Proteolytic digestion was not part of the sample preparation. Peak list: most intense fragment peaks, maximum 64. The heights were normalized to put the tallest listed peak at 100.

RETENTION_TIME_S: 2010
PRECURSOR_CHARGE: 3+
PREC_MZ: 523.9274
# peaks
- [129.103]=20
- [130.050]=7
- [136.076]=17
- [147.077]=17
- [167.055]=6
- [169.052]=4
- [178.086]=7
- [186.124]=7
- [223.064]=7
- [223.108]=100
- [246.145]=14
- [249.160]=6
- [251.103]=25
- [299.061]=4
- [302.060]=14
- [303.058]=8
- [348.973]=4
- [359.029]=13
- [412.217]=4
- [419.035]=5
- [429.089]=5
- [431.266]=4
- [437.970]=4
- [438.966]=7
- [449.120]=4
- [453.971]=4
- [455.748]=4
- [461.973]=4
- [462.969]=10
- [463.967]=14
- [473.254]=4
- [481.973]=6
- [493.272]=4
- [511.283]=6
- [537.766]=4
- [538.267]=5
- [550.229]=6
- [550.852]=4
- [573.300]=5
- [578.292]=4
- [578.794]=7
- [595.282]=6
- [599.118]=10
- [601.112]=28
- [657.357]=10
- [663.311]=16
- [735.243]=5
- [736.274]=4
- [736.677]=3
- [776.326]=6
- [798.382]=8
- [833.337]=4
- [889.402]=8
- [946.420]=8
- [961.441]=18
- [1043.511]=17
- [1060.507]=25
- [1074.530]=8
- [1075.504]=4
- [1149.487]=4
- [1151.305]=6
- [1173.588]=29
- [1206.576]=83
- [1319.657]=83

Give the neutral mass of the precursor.
That works out to 1568.760 Da: (m/z − 1.00728) × 3.

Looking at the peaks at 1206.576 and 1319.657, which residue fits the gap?
The peaks are 113.081 apart, matching leucine or isoleucine (L/I) with residue mass 113.084.

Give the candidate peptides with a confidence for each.
SYIYDRDPEGKVQ
P(correct): 0.99
Competing matches: nothing close

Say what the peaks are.
130.05 is y1-17, 136.08 is imm. Y, 147.08 is y1, 186.12 is int GK, 223.11 is a2, 246.15 is y2, 251.10 is b2, 412.22 is int PEGK, 431.27 is y4, 550.23 is int YDRD, 595.28 is y10-17^2, 657.36 is y6, 798.38 is b6, 1043.51 is y9, 1206.58 is y10, 1319.66 is y11

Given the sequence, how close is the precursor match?
Compared with the calculated m/z (523.9230), the error amounts to +8.5 ppm.